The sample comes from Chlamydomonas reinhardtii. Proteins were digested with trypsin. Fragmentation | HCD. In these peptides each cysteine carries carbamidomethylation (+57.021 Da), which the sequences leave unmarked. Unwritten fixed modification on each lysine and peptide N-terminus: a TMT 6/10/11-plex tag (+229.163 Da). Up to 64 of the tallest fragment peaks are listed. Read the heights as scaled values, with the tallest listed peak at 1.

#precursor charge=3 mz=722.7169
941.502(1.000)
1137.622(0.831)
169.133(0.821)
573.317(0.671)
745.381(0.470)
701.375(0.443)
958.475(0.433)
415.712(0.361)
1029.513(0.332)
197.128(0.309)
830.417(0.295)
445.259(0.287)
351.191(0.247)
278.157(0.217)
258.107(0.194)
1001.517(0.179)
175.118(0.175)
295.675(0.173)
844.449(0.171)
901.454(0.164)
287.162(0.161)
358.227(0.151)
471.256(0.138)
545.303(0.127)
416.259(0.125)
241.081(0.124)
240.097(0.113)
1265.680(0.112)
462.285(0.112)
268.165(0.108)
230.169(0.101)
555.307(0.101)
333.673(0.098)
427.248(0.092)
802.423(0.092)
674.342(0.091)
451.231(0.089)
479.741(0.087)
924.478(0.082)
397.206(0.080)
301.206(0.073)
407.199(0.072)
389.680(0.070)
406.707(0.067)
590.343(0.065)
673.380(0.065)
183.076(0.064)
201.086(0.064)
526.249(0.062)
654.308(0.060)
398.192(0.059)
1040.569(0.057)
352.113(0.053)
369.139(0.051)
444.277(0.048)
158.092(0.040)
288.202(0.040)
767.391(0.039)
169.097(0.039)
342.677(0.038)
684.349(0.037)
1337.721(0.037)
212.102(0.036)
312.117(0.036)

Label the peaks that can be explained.
158.09 y1-NH3
169.10 internal-AP
169.13 internal-PV-CO
175.12 y1
183.08 internal-EA-H2O
197.13 internal-PV
201.09 internal-EA
230.17 whole tag
240.10 internal-QE-H2O
258.11 internal-QE
268.17 internal-APV
288.20 y2
301.21 b1
358.23 b2
397.21 internal-PVAE
416.26 y3
427.25 b3-H2O
445.26 b3
471.26 y8^2
526.25 internal-PVAEE
545.30 y4
555.31 b4-H2O
573.32 b4
654.31 internal-PVAEEQ
673.38 a5
674.34 y5
684.35 b5-NH3
701.38 b5
745.38 y6
802.42 a6
830.42 b6
844.45 y7
901.45 b7
924.48 y8-NH3
941.50 y8
958.48 b8
1001.52 a9
1029.51 b9
1040.57 y9
1137.62 y10
1265.68 y12

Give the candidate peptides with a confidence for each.
* AGSQQEAGAPVPVAEEQLR: 99%

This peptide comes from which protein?
EF-1-gamma C-terminal domain-containing protein (CHLRE_16g690991v5, A0A2K3CW94), residues 18 to 36.

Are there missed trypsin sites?
None.

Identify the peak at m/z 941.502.
Ion: y8. m/z: 941.502. Corresponds to the last 8 residues (PVAEEQLR), charge 1+.

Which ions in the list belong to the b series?
b1, b2, b3, b4, b5, b6, b7, b8 and b9.